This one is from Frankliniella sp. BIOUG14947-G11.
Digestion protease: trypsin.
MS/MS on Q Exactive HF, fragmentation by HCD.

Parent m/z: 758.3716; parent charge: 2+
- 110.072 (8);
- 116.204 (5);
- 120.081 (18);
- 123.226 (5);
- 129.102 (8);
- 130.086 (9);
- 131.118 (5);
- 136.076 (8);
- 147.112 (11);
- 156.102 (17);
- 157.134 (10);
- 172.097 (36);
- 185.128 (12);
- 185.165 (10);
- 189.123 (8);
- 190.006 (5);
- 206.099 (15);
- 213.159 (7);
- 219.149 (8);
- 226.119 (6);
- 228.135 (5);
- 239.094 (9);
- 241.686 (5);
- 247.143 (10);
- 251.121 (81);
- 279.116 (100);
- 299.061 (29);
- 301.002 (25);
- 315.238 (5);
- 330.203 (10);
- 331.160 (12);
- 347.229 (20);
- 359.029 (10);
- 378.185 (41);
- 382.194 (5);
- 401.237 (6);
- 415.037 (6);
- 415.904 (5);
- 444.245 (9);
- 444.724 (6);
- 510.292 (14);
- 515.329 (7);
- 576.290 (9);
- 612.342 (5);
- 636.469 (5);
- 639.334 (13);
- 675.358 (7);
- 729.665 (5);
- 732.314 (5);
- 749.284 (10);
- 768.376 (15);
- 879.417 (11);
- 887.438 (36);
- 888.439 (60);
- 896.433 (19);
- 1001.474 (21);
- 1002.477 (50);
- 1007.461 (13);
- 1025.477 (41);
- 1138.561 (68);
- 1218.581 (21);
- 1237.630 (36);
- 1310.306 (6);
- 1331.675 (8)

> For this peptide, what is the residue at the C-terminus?
Lysine, i.e. K.

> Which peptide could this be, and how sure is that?
MFVLEQEEYK(+72.02)K, high

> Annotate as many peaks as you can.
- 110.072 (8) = ?;
- 116.204 (5) = ?;
- 120.081 (18) = imm(F);
- 123.226 (5) = ?;
- 129.102 (8) = y1-H2O;
- 130.086 (9) = y1-NH3;
- 131.118 (5) = ?;
- 136.076 (8) = imm(Y);
- 147.112 (11) = y1;
- 156.102 (17) = ?;
- 157.134 (10) = ?;
- 172.097 (36) = ?;
- 185.128 (12) = ?;
- 185.165 (10) = VL-CO internal;
- 189.123 (8) = ?;
- 190.006 (5) = ?;
- 206.099 (15) = ?;
- 213.159 (7) = VL internal;
- 219.149 (8) = FV-CO internal;
- 226.119 (6) = ?;
- 228.135 (5) = ?;
- 239.094 (9) = ?;
- 241.686 (5) = ?;
- 247.143 (10) = FV internal;
- 251.121 (81) = a2;
- 279.116 (100) = b2;
- 299.061 (29) = ?;
- 301.002 (25) = ?;
- 315.238 (5) = ?;
- 330.203 (10) = y2-NH3;
- 331.160 (12) = ?;
- 347.229 (20) = y2;
- 359.029 (10) = ?;
- 378.185 (41) = b3;
- 382.194 (5) = ?;
- 401.237 (6) = ?;
- 415.037 (6) = ?;
- 415.904 (5) = ?;
- 444.245 (9) = ?;
- 444.724 (6) = ?;
- 510.292 (14) = y3;
- 515.329 (7) = ?;
- 576.290 (9) = ?;
- 612.342 (5) = ?;
- 636.469 (5) = ?;
- 639.334 (13) = y4;
- 675.358 (7) = ?;
- 729.665 (5) = ?;
- 732.314 (5) = ?;
- 749.284 (10) = ?;
- 768.376 (15) = y5;
- 879.417 (11) = ?;
- 887.438 (36) = ?;
- 888.439 (60) = ?;
- 896.433 (19) = y6;
- 1001.474 (21) = ?;
- 1002.477 (50) = ?;
- 1007.461 (13) = y7-H2O;
- 1025.477 (41) = y7;
- 1138.561 (68) = y8;
- 1218.581 (21) = ?;
- 1237.630 (36) = y9;
- 1310.306 (6) = ?;
- 1331.675 (8) = ?

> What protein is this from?
Myosin heavy chain, muscle isoform X5 (LOC113201709, A0A9C6XQK9, Frankliniella occidentalis), residues 495 to 505; it is shared, with other genes numbering 1.